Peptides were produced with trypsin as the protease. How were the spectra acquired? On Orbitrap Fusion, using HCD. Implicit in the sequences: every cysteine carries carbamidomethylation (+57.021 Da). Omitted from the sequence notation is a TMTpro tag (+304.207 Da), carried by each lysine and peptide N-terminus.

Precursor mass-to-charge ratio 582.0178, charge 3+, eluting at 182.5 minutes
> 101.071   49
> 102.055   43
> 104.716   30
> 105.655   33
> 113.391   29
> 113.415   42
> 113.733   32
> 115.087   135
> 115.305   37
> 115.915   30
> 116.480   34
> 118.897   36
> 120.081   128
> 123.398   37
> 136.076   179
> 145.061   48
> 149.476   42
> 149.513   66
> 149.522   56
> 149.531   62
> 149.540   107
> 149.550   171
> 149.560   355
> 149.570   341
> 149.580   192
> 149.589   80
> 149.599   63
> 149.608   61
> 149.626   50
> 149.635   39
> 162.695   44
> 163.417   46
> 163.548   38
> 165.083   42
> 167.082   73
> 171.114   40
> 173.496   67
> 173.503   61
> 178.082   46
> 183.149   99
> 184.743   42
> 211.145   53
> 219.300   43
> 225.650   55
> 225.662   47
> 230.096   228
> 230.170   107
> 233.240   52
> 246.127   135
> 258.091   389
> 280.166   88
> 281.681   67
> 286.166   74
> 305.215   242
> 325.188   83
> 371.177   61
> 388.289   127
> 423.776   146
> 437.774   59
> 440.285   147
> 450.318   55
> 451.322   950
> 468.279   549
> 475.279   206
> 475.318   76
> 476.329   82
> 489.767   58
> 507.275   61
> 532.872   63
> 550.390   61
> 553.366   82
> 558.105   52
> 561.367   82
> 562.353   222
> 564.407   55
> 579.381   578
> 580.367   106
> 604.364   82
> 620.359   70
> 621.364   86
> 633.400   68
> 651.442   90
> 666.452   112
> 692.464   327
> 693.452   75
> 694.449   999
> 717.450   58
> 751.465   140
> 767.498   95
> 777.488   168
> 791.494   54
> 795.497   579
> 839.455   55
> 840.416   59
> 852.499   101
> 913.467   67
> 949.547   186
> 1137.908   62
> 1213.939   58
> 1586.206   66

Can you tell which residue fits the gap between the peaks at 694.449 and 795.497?
Gap 101.048: threonine (T), residue mass 101.048.

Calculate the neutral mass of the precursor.
In daltons, 1743.032, from (m/z − 1.00728) × 3.

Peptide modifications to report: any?
No reportable modification.

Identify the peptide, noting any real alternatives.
{"YLLTPCLQK": "99%"}

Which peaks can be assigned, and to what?
y1 +K 451.322; y2 +Q 579.381; y3 +L 692.464; y4 +C 852.499; y5 +P 949.547; y5^2 475.279; b1 +Y 468.279; b3 +LL 694.449; b4 +T 795.497; y2-H2O 561.367; y2-NH3 562.353; y2-NH3^2 281.681; b4-H2O 777.488; a1 440.285; a2 553.366; a3 666.452; a4 767.498; internal PC-CO 230.096; internal PC 258.091; internal PCL 371.177; immonium Q 101.071; immonium Y 136.076; tag ion 305.215

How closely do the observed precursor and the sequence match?
Referenced to the computed m/z of 582.0156, the error is +3.8 ppm.

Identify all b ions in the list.
b1, b3 and b4.

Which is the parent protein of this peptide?
Proteasome assembly chaperone 2 (Psmg2, Q9EST4), residues 141 to 149.